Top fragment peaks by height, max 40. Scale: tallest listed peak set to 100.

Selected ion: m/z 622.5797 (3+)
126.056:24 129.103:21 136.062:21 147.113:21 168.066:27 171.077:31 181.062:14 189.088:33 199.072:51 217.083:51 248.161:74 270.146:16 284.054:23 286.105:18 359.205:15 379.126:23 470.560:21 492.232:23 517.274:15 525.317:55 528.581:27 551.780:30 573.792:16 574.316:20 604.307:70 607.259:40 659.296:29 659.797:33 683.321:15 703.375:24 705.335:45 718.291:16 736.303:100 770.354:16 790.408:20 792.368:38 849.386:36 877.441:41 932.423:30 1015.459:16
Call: ESSES(ph)TNTTIEDEDTK
ID confidence: very low, 20%
Runners-up: ESSESTNTT(ph)IEDEDTK, very low, 20%; ESSEST(ph)NTTIEDEDTK, very low, 15%; ESSESTNT(ph)TIEDEDTK, very low, 10%
Too few site-determining ions to place the modification firmly.
Peak identities (best match):
mz,ion
129.103,y1-H2O
147.113,y1
189.088,a2
199.072,b2-H2O
217.083,b2
248.161,y2
286.105,b3-H2O
492.232,y4
607.259,y5
718.291,y6-H2O
736.303,y6
849.386,y7
932.423,y8-H2O

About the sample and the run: Derived from Homo sapiens. Conditions of this sample: material: brain tissue, perirhinal cortex; clinical group: Alzheimer's disease (Braak stage III-IV); extract: Fe(III)-IMAC phosphopeptide enrichment. Enzymatic digestion was performed using trypsin. Precursors were fragmented using HCD; instrument: Q Exactive HF.